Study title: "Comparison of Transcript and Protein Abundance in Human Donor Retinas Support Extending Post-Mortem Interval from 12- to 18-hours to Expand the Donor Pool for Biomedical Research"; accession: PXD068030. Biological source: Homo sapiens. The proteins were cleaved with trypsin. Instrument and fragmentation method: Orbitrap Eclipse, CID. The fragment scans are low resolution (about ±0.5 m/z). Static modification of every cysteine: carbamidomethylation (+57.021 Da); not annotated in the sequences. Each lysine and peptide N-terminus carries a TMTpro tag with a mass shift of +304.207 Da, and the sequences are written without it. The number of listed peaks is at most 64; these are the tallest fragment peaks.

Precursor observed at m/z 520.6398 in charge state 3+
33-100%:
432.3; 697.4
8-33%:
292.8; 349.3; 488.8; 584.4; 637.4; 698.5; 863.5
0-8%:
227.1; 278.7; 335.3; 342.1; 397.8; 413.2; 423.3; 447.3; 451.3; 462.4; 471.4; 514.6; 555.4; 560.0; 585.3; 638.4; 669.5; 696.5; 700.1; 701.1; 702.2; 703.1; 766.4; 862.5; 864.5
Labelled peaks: 451.3 y1, 637.4 y3, 766.4 y4, 863.5 y5, 432.3 y5^2, 488.8 y6^2, 447.3 b2, 584.4 b3, 292.8 b3^2, 697.4 b4, 349.3 b4^2, 462.4 b6^2, 555.4 b8^2, 423.3 y5-18^2, 585.3 b3+i, 638.4 y3+i, 698.5 b4+i, 864.5 y5+i
Possible identities:
1. AAHIPEN(+0.98)AK: good, 95%
Modifications: deamidation on N7 | Intensity explained: 89% | Bond coverage: 6 of 8 | Source protein: Retinol-binding protein 3 (RBP3, P10745) | Location: 1000-1008 | Order not shown by the fragments: A1-A2, N7-A8